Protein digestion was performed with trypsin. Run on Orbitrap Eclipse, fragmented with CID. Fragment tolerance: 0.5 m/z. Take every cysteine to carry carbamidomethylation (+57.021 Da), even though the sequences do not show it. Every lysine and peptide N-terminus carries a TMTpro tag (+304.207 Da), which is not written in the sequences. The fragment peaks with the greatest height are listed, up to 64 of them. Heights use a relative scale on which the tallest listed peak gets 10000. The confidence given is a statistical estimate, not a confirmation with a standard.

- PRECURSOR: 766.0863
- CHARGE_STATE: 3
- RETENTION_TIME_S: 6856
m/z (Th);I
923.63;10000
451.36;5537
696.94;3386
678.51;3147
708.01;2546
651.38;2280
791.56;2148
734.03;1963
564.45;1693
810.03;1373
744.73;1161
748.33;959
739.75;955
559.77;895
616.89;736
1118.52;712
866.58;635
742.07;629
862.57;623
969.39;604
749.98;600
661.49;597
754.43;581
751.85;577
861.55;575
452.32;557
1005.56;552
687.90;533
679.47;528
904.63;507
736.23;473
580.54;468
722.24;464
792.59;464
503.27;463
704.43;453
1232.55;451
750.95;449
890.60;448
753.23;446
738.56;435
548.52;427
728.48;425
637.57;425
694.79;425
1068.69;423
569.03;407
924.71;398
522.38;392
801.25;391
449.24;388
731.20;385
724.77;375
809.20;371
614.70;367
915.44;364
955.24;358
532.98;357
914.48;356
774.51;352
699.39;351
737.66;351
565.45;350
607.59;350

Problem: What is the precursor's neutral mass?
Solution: M = (m/z − 1.00728) × 3 = 2295.237 Da.

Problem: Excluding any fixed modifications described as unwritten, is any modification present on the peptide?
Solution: No, nothing to report.

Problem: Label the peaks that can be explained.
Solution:
449.24  b2+
451.36  y1+
452.32  y1+ isotope
503.27  b7++
559.77  b8++
564.45  y2+
565.45  y2+ isotope
661.49  y3-NH3+
678.51  y3+
679.47  y3+ isotope
696.94  b10++
744.73  b11-H2O++
774.51  y4-NH3+
791.56  y4+
792.59  y4+ isotope
810.03  b12++
890.60  b6+
904.63  y5+
923.63  b14++
1005.56  b7+
1118.52  b8+
1232.55  b9+

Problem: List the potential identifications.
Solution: GSPSQEDLNCIINLK, 0.99